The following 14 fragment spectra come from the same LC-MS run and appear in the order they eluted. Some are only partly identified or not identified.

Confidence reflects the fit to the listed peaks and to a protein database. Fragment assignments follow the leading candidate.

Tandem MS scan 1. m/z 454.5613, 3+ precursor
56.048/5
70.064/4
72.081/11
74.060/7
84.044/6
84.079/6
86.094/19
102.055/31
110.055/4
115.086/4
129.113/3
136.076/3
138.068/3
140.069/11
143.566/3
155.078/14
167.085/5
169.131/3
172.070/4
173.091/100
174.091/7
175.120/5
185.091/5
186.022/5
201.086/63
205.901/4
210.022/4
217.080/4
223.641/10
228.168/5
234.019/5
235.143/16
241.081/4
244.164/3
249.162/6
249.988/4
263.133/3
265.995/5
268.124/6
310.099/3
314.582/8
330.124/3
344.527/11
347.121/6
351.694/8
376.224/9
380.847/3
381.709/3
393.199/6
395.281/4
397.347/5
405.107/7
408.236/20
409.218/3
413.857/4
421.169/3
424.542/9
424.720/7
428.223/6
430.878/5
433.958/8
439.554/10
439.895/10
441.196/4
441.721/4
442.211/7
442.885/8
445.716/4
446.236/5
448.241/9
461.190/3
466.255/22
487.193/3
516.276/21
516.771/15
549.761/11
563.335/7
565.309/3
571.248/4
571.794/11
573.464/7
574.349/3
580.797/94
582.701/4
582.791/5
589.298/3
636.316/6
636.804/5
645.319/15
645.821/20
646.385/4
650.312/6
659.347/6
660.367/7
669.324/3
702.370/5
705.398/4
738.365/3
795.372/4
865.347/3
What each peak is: a2 (173.091); y9 2+ (580.797); b2 (201.086); imm(E) (102.055); y8 2+ (516.276); y6 2+ (408.236); y10 2+ isotope (645.821); imm(L/I) (86.094); y10 2+ (645.319); y9-H2O 2+ (571.794); y5 2+ (351.694); imm(T) (74.060); imm(E-H2O) (84.044); y10-H2O 2+ (636.316); y1 (175.120); y10-NH3 2+ (636.804); int(TD) (217.080); imm(R) (129.113); b3 (330.124)
Candidate peptides:
1. AEETDLEELRR isolated at M+1 | 99%
Bond coverage: 6 of 10
Source protein: Pyridoxal 5'-phosphate synthase subunit PdxS (snz1, I3R722)
Measured neutral mass: 1360.662 Da (M+1 peak)

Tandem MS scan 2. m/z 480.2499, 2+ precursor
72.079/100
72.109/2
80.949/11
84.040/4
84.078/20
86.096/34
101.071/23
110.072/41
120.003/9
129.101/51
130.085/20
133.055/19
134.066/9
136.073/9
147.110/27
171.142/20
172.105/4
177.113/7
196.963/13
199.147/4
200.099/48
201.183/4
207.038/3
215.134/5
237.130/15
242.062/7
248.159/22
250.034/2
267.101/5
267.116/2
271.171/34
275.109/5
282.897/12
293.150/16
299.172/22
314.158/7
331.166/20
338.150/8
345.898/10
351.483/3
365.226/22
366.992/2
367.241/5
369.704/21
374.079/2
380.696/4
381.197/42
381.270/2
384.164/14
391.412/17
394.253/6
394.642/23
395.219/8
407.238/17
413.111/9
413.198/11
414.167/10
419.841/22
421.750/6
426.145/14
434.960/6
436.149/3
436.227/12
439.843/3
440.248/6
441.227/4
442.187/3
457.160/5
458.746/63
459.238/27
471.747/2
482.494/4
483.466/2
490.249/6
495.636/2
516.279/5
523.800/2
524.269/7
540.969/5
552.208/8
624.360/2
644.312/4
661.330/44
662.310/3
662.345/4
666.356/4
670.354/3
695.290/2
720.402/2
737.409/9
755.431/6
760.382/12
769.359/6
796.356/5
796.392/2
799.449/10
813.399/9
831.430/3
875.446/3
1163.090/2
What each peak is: imm(V) (72.079); y1-H2O (129.101); b2 (200.099); y5 (661.330); imm(H) (110.072); a3 (271.171); y1 (147.110); b3 (299.172); y2 (248.159); y5 2+ (331.166); y1-NH3 (130.085); y6 (760.382); b4 (436.227); b7 (813.399); y3 (395.219); y4 (524.269); y6 2+ (380.696); y5-NH3 (644.312); a2 (172.105)
Candidate peptides:
1. (carb)-GVVHEFTK | 85%
Bond coverage: 6 of 7
Source protein: Large ribosomal subunit protein eL20 (rplX, I3R0W1)
Measured neutral mass: 958.485 Da

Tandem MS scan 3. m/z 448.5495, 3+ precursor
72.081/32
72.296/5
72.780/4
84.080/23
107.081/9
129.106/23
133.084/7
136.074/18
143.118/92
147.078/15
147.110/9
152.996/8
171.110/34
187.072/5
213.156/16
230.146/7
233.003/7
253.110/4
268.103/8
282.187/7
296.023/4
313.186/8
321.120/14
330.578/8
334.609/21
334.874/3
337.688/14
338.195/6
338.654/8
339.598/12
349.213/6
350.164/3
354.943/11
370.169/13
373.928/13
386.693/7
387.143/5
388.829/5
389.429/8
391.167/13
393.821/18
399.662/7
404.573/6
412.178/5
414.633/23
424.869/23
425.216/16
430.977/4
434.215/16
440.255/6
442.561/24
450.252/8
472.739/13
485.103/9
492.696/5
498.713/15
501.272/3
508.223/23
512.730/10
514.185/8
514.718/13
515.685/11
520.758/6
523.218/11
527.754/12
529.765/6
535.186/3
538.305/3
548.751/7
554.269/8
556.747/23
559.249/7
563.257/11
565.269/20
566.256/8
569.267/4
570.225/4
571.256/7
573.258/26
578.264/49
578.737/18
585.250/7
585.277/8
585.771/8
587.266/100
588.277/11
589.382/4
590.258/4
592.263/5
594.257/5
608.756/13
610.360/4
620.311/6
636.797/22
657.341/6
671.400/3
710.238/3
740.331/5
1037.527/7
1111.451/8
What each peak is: y11 2+ (587.266); a2 (143.118); y11-H2O 2+ (578.264); b2 (171.110); imm(V) (72.081); y12 3+ (424.869); imm(K-NH3) (84.080); y12 2+ (636.797); y1 (147.110); y4 (450.252); y2-H2O (230.146); y3 (349.213); y10-H2O 2+ (520.758); y10 2+ (529.765)
Candidate peptides:
1. AVDAESGLLTTTK plus a calcium ion in place of two protons (+37.947 Da), site not determined | 90%
Source protein: PGF-CTERM sorting domain-containing protein (HFX_2555, I3R7M6)
Measured neutral mass: 1342.627 Da

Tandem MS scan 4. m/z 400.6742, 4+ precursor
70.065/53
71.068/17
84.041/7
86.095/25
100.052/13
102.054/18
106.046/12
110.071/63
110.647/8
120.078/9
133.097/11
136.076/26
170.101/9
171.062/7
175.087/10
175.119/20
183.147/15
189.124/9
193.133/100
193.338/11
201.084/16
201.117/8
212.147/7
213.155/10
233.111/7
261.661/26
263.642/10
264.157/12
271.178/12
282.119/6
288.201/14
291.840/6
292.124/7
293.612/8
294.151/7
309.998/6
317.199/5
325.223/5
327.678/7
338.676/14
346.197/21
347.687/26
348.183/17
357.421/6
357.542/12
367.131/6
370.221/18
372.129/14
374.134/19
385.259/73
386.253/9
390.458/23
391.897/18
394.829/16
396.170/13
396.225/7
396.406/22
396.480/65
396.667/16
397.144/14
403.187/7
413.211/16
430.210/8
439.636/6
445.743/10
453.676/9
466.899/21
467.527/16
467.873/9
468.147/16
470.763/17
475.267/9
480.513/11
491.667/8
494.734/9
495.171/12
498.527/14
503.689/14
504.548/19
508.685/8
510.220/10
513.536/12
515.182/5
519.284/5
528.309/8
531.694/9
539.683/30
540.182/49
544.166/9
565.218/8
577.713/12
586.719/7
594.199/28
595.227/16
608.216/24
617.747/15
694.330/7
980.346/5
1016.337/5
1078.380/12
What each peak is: y3 2+ (193.133); y3 (385.259); imm(H) (110.071); imm(P) (70.065); y6 2+ (347.687); y4 2+ (261.661); imm(Y) (136.076); imm(L/I) (86.095); b10 2+ (608.216); y1 (175.119); imm(E) (102.054); b2 (201.084); y2 (288.201); y6-H2O 2+ (338.676); precursor-H2O 4+ (396.170); y2-NH3 (271.178); b9 (1078.380); y12 3+ (510.220); imm(F) (120.078)
Candidate peptides:
1. AEFVEEYGDHPIR with a potassium ion in place of a proton (+37.956 Da) (unlocalised) | 90%
Source protein: Uncharacterized protein (HFX_2807, I3R8C0)
Measured neutral mass: 1598.668 Da

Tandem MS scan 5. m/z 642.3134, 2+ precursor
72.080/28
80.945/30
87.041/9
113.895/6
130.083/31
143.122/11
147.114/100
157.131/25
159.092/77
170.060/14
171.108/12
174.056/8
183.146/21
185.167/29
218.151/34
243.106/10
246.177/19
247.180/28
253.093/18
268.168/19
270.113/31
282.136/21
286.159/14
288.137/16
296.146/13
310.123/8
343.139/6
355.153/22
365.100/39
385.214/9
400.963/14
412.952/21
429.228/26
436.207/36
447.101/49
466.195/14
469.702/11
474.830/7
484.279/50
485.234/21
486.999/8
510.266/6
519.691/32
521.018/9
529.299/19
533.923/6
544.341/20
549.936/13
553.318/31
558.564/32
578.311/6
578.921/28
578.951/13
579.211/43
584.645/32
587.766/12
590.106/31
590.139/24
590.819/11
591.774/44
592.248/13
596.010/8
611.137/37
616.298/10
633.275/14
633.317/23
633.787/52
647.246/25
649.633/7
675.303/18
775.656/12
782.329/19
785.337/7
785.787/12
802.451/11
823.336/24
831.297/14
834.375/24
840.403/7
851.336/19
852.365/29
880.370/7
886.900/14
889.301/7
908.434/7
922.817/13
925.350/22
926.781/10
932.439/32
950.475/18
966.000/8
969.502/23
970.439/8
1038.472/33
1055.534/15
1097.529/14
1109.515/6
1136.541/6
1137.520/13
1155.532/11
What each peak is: no assignments
Candidate peptides: not identified
Measured neutral mass: 1282.612 Da

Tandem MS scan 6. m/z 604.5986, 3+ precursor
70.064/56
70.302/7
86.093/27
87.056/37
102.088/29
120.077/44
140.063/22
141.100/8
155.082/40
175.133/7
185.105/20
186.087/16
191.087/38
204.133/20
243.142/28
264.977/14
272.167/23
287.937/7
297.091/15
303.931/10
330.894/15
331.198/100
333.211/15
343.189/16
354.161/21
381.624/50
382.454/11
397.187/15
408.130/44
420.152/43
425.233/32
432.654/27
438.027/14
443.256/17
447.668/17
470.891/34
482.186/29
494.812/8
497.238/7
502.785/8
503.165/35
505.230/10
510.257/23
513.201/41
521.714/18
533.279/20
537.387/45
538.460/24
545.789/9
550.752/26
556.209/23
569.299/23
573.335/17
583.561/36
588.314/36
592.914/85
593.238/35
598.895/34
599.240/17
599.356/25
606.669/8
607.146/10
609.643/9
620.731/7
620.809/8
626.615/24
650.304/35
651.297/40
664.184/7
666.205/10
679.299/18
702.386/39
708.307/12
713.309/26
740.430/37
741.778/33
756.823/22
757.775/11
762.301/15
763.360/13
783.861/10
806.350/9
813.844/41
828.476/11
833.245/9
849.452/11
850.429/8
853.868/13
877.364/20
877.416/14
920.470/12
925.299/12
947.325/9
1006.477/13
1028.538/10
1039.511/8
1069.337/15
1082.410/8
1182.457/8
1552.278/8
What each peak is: imm(P) (70.064); y14 2+ (813.844); y6 (702.386); imm(N) (87.056); y7 2+ (425.233); y13 2+ (756.823); y5 (573.335); b2 (186.087); b4 (397.187); y8 (920.470); y12 2+ (708.307); y7 (849.452)
Candidate peptides:
1. ANNPDNVEAFEELGVR plus a calcium ion in place of two protons (+37.947 Da), site not determined | 40%
Measured neutral mass: 1810.774 Da

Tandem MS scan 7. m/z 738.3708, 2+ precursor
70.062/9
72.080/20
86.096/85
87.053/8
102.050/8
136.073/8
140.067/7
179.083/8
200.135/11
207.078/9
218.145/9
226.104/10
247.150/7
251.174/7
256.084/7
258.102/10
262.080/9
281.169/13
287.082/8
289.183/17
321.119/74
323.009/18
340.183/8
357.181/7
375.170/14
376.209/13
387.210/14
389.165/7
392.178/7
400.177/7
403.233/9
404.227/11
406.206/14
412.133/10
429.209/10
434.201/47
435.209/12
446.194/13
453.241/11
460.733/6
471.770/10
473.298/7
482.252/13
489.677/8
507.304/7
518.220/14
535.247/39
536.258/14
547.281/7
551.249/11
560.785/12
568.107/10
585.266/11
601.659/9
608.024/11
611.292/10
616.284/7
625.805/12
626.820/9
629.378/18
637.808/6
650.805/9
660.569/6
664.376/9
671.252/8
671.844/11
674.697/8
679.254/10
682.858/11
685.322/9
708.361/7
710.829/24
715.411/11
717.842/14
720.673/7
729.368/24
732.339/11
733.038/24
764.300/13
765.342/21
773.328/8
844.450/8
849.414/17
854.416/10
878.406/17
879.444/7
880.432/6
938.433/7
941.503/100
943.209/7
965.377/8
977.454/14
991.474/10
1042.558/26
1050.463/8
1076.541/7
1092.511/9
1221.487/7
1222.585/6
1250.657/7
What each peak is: y8 (941.503); imm(L/I) (86.096); b2 (321.119); b3 (434.201); b4 (535.247); y9 (1042.558); precursor-H2O 2+ (729.368); a3 (406.206); b4-NH3 (518.220); y6 (715.411); y11-NH3 2+ (626.820); imm(P) (70.062); b1 (207.078); y7 (844.450); imm(Y) (136.073); a1 (179.083)
Candidate peptides:
1. (carb)-YNLTPEIQEGIR | 90%
Bond coverage: 6 of 11
Measured neutral mass: 1474.727 Da

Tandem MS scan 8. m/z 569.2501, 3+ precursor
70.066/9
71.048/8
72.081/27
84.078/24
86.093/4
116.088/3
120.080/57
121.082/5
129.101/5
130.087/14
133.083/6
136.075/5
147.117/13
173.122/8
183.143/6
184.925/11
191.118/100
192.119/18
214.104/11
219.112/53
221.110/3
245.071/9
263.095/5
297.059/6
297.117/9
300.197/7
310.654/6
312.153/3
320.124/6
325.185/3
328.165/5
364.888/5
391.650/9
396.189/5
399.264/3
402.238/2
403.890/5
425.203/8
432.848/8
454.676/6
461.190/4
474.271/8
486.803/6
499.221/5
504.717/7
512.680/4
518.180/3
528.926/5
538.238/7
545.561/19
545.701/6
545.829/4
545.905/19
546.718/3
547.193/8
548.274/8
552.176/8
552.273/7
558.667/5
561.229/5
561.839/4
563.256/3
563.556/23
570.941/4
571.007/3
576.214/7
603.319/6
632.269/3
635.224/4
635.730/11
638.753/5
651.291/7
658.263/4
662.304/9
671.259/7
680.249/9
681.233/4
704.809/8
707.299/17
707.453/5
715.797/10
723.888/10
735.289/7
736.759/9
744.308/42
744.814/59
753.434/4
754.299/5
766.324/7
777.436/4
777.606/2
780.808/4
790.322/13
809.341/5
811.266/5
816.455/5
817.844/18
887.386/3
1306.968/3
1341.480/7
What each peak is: no assignments
Candidate peptides: unidentified
Measured neutral mass: 1704.728 Da

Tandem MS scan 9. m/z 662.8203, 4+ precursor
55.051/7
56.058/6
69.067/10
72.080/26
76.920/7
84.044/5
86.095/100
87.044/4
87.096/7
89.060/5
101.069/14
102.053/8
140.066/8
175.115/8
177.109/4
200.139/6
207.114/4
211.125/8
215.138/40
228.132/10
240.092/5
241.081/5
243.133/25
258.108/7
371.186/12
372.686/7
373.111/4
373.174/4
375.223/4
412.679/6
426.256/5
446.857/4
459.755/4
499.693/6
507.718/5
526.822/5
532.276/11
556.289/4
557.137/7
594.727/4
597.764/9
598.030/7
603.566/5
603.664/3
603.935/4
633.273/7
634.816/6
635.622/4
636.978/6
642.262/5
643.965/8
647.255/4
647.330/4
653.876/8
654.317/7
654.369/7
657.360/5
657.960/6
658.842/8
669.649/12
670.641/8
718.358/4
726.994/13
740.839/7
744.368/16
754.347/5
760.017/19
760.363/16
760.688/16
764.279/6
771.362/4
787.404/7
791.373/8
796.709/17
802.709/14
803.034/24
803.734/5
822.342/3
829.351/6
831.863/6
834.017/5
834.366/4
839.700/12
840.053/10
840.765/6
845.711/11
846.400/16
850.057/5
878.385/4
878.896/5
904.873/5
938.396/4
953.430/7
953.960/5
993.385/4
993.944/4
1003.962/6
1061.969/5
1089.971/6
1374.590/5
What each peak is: no assignments
Candidate peptides: unknown
Measured neutral mass: 2647.252 Da

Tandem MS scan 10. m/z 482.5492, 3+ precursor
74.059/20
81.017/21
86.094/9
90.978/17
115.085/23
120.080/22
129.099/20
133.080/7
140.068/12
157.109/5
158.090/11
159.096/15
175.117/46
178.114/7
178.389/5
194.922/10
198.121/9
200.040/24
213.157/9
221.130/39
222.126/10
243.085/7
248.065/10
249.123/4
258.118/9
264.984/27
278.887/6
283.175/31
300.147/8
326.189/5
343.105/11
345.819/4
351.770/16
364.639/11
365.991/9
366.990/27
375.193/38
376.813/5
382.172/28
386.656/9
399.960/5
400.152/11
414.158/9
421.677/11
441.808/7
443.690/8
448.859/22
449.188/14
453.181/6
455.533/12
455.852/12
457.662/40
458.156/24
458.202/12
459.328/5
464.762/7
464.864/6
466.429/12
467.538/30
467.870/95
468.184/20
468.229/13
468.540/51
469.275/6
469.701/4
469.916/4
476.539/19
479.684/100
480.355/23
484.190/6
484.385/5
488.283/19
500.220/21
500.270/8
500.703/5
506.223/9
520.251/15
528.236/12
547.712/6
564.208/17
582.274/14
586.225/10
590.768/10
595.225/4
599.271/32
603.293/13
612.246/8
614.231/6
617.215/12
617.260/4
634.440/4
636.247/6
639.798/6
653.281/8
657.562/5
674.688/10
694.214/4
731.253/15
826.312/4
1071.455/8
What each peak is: y1 (175.117); a2 (221.130); y3 (375.193); y10 2+ (599.271); imm(F) (120.080); a1 (74.059); y4 (488.283); precursor-H2O 3+ (476.539); y1-NH3 (158.090); y7 2+ (414.158); imm(L/I) (86.094); y9 2+ (506.223); b9 (1071.455); y1-H2O (157.109); b2 (249.123)
Candidate peptides:
1. TFWALDADLAER + a calcium ion in place of two protons (+37.947 Da) (site open) | 40%
Measured neutral mass: 1444.626 Da

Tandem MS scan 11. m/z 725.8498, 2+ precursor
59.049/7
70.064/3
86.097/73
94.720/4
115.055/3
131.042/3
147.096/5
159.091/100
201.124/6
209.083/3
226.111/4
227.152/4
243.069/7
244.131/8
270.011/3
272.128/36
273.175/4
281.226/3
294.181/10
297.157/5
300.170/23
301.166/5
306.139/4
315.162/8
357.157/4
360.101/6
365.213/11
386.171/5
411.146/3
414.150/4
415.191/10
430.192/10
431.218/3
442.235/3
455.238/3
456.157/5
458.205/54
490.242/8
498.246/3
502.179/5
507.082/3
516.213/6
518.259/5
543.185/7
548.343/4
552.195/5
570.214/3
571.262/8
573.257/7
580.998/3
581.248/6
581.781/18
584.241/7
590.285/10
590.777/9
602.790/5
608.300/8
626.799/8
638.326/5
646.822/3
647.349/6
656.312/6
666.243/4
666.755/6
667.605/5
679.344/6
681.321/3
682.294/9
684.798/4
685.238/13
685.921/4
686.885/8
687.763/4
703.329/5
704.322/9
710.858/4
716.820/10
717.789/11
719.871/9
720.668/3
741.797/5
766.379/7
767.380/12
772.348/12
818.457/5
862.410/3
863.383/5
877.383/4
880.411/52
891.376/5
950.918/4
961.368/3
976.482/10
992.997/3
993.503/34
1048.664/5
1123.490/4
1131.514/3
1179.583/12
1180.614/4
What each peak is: imm(W) (159.091); imm(L/I) (86.097); b3 (458.205); y8 (880.411); b2 (272.128); y9 (993.503); int(IW) (300.170); y10-NH3 2+ (581.781); b6 (772.348); y10 (1179.583); y3 (365.213); y9-NH3 (976.482); y2 (294.181); y10 2+ (590.285); a2 (244.131); y5 (608.300); y7 (766.379); y6 (679.344); y11-NH3 2+ (638.326); y8-NH3 (863.383); y8-H2O (862.410)
Candidate peptides:
1. (carb)-DIWLNSANEAFK | 85%
Bond coverage: 8 of 11
Source protein: Poly(3-hydroxyalkanoate) polymerase subunit PhaE (phaE, I3R9Z3)
Measured neutral mass: 1449.685 Da

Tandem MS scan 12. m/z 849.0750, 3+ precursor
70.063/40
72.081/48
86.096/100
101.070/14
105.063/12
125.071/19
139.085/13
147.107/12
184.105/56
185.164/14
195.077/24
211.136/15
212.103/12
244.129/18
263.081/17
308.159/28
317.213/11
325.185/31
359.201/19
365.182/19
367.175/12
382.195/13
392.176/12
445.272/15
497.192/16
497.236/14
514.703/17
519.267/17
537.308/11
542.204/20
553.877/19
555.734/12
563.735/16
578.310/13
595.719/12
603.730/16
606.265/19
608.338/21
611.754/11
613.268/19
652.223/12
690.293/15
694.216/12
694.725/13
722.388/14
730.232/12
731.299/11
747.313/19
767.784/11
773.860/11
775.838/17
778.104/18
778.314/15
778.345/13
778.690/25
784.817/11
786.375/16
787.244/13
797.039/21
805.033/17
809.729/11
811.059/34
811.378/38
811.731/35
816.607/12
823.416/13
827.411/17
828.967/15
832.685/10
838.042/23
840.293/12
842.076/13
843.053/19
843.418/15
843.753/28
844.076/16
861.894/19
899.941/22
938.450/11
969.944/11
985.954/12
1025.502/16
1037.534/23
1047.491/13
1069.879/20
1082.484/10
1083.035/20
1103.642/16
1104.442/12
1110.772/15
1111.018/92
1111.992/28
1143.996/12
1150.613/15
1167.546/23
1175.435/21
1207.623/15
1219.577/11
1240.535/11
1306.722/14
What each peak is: imm(L/I) (86.096); y20 2+ (1111.018); a2 (184.105); imm(V) (72.081); imm(P) (70.063); y22 3+ (811.059); b3 (325.185); b3-NH3 (308.159); precursor-NH3 3+ isotope (843.753); b2-NH3 (195.077); y9 (1037.534); y21 2+ (1167.546); y16 2+ (899.941); y5 (608.338); b4-NH3 (365.182); y9 2+ (519.267); y11 (1207.623); y4 (445.272); y10 (1150.613); precursor-NH3 3+ (843.418); y12 (1306.722); imm(Q) (101.070); b5 (497.236); y7 (823.416); b2 (212.103); y8 (938.450); y3 (317.213)
Candidate peptides:
1. NPIGDYSNDQLVGLVDSQYQGLK, carrying a sodium ion in place of a proton (+21.982 Da) at an undetermined site | 90%
Source protein: Lipoprotein (HFX_1766, I3R5G1)
Measured neutral mass: 2544.203 Da

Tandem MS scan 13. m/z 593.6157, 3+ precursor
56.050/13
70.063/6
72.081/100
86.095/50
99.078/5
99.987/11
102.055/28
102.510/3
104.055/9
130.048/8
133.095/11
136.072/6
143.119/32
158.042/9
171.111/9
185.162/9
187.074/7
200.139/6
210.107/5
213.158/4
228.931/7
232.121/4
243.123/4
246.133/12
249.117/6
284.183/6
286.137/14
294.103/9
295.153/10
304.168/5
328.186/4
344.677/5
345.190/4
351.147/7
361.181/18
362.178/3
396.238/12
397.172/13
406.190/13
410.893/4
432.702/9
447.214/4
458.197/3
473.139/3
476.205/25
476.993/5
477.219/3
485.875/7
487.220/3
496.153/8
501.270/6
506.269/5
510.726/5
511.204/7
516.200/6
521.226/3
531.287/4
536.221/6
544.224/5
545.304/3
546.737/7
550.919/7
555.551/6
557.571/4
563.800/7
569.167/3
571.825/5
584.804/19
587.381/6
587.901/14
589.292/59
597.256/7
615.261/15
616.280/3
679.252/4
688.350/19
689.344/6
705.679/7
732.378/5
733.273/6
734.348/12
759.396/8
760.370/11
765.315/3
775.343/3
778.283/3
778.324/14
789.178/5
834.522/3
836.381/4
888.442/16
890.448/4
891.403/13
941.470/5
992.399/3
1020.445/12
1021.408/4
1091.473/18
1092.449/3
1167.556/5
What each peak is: imm(V) (72.081); y5 (589.292); imm(L/I) (86.095); a2 (143.119); imm(E) (102.055); y4 (476.205); y6 (688.350); b10 (1091.473); y3 (361.181); y8 (888.442); b6 (615.261); b7 (778.324); b3 (286.137); b8 (891.403); b9 (1020.445); y5 2+ (295.153); int(VI-CO) (185.162); b2 (171.111); y7 (759.396); b6-H2O (597.256); y9 2+ (501.270); y2 (304.168); int(VI) (213.158); int(VID) (328.186); y4-H2O (458.197)
Candidate peptides:
1. VADAEEYLEAVIDGER | 99%
Bond coverage: 11 of 15
Source protein: Large ribosomal subunit protein uL22 (rpl22P, I3R7Q4)
Measured neutral mass: 1777.825 Da

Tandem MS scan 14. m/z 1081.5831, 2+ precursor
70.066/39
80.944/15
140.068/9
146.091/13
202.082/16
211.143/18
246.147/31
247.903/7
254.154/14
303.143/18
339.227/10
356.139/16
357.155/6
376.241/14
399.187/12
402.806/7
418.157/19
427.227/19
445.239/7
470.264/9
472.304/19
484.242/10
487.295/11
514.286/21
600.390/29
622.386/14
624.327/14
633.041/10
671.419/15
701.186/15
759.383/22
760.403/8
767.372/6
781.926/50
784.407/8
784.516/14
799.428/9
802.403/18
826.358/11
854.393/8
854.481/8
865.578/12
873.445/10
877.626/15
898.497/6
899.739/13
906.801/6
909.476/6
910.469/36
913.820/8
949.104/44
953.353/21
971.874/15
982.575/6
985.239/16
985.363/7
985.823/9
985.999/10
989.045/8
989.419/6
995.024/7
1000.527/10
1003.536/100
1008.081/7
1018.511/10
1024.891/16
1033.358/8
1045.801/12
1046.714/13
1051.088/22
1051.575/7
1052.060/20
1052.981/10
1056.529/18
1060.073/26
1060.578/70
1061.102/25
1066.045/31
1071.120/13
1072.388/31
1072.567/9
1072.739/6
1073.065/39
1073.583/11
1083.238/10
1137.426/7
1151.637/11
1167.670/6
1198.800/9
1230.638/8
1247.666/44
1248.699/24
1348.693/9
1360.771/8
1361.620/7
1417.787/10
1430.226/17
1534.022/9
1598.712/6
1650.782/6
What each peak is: y19 2+ (1003.536); y11 (1247.666); precursor-NH3 2+ (1073.065); imm(P) (70.066); y5 (600.390); b8 (802.403); int(GSG) (202.082); y6 (671.419); b2 (254.154); y7 (784.516); y4 (487.295); y13 (1417.787); y4-NH3 (470.264); precursor-H2O 2+ (1072.567); y12 (1360.771); b8-H2O (784.407); y11-NH3 (1230.638); y19-NH3 2+ (995.024)
Candidate peptides:
1. (carb)-LPIFSGSGLPHNDLALQIAR | 40%
Measured neutral mass: 2161.152 Da

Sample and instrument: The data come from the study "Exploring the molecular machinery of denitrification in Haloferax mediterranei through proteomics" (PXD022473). The material is from Haloferax mediterranei ATCC 33500. Recorded for this sample: strain: R-4 (ATCC 33500); material: membrane fraction (detergent micelles); genotype: wild type; treatment: anaerobic with 50 mM nitrate (denitrifying); time: 6 days anaerobic incubation; medium: 20% salt water with 0.5% yeast extract; extract: Triton X-100 solubilised membrane proteins; method: reversed-phase peptide LC, positive ESI QTOF, Auto MS/MS. enzyme=trypsin. The experiment used CID for fragmentation.